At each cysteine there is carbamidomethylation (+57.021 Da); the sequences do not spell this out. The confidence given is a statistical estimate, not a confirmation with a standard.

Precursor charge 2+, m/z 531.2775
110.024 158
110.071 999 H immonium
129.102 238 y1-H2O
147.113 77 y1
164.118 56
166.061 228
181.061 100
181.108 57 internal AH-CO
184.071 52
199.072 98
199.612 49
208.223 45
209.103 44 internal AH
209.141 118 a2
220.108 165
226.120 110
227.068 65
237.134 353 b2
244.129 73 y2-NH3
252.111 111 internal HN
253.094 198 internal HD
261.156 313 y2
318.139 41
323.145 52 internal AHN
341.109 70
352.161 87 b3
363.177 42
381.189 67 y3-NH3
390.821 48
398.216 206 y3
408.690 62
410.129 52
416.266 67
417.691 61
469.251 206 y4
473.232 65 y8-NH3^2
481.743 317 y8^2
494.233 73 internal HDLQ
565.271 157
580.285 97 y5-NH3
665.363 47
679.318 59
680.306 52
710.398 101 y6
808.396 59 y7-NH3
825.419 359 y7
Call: VHDLQAHNK
Est. probability: 99%
Molecular formula: C45H72N16O14
Calculated monoisotopic mass: 1060.5414 Da
Explained intensity: 69%
Source protein: F-box-like/WD repeat-containing protein TBL1XR1 (Tbl1xr1, Q8BHJ5)
Location: 384-392
Measured neutral mass: 1060.540 Da
Specificity: one end was not made by the enzyme
Order not shown by the fragments: L4-Q5

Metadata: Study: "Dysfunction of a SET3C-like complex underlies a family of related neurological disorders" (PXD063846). Sampled organism(s): Mus musculus. Sample conditions: strain: Flp-In T-REx 293; material: cells; genotype: TBLR1 knockout; treatment: bait: wild-type TBLR1-mCherry. enzyme=trypsin. Fragmentation by HCD.